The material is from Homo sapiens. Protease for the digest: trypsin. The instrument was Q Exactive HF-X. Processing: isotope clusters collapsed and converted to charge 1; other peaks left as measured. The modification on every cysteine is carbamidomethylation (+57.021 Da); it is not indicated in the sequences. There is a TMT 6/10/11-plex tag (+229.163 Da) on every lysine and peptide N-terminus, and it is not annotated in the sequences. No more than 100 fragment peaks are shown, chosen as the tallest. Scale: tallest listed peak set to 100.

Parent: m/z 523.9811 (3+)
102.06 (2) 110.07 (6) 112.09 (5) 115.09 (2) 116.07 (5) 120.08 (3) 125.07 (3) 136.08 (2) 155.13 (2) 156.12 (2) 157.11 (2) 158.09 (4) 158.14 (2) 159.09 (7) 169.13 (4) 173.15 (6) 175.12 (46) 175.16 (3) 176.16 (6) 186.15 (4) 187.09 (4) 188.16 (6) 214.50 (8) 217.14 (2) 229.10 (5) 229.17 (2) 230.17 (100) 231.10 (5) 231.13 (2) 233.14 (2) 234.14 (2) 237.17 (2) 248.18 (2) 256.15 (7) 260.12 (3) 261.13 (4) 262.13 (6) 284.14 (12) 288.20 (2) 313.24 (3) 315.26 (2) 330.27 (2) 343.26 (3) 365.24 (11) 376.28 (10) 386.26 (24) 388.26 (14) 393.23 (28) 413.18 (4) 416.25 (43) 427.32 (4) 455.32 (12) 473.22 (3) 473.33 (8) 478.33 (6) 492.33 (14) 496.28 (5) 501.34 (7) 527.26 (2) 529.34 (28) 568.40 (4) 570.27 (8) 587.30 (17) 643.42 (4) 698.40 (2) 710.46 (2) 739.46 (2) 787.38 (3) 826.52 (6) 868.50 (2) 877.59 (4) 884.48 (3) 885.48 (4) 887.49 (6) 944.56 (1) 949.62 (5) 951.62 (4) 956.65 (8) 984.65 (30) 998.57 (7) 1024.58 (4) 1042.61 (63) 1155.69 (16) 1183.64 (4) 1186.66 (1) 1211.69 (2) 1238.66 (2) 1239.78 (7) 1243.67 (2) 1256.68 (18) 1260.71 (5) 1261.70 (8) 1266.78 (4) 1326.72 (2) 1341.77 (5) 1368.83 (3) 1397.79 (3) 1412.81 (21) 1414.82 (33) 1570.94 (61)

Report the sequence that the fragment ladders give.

The precursor's neutral mass is 1568.921 Da, given m/z 523.9811 and charge 3+.

Reading the y ions from the C-terminus, with water plus a proton (19.018) as the start:
y1 175.12: +156.10 = R
y? 587.30: +412.18 = a gap of unknown composition
y? 944.56: +357.26 = K(+229.16)
MH+ exceeds the last y ion by 625.37, corresponding to a gap of unknown composition

b series read N-terminus first; origin at a proton (1.007):
b1 416.25: +415.24 = W with the terminal +229.16
b2 529.34: +113.09 = L/I
b? 1266.78: +737.44 = a gap of unknown composition
From: last b ion; to: whole peptide (MH+ - H2O); difference: 285.14 = tentatively E + R, or V + W, order unknown

The complement of y 944.56 lies 97.04 from b 529.34: P
The complement of y 587.30 lies 283.14 from b 1266.78: tentatively P + W, order unknown
The complement of y 175.12 lies 129.04 from b 1266.78: E

Reading, N- to C-terminus: WLPK[283.14 Da]ER (unresolved stretches are given as masses). Mass does not tell L from I, so L stands for either.

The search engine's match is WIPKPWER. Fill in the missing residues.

283.14 Da is PW, whose residues add up to 283.132.
Whole peptide: calculated 1568.923 Da, measured 1568.921.

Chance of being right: 99%
Annotated peaks: 102.06: E immonium, 112.09: R-17 immonium, 157.11: y1-18, 158.09: y1-17, 159.09: W immonium, 175.12: y1, 230.17: tag ion, 388.26: a1, 413.18: internal PWE, 416.25: b1, 473.22: y3-17, 492.33: b4^2, 501.34: a2, 529.34: b2, 568.40: internal IPK, 570.27: y4-17, 587.30: y4, 944.56: y5, 1024.58: y6-17, 1266.78: b6